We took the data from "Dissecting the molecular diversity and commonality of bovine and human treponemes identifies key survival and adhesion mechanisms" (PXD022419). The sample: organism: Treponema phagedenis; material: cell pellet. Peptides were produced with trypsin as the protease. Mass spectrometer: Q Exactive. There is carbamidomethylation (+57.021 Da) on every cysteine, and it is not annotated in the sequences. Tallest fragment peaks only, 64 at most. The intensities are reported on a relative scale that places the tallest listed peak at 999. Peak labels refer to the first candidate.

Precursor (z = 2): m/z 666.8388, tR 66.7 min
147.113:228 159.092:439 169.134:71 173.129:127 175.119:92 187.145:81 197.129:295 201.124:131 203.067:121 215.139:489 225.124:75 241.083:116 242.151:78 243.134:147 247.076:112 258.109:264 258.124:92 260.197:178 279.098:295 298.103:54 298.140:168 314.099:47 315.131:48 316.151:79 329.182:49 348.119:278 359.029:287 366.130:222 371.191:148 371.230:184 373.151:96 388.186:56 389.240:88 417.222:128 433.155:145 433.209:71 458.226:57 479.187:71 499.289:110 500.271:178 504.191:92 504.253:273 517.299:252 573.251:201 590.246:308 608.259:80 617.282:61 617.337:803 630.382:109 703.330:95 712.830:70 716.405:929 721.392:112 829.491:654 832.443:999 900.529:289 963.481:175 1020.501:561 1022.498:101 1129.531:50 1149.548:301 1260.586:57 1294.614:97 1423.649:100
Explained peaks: 175.119 -> y1, 417.222 -> y5, 504.253 -> y6, 617.337 -> y7, 716.405 -> y8, 829.491 -> y9, 900.529 -> y10, 247.076 -> b2, 433.155 -> b3, 504.191 -> b4, 617.282 -> b5, 373.151 -> internal DWA, 159.092 -> immonium W
Potential peptides: {"MDWALVLSGGGAR": "99%"}
Modifications: none
Chemical formula: C58H93N17O17S
Calculated mass: 1331.6656 Da
Precursor error: -1.9 ppm
Intensity explained: 32%
Bonds covered: 8 of 12
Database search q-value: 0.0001
Likely interfering peptide: EIYDSLQEGMDSIQEIK, charge 3, m/z 666.65; its peaks: 147.113 -> y1, 243.134 -> b2, 260.197 -> y2, 389.240 -> y3, 517.299 -> y4, 608.259 -> b5, 630.382 -> y5, 832.443 -> y7, 963.481 -> y8, 1020.501 -> y9, 1149.548 -> y10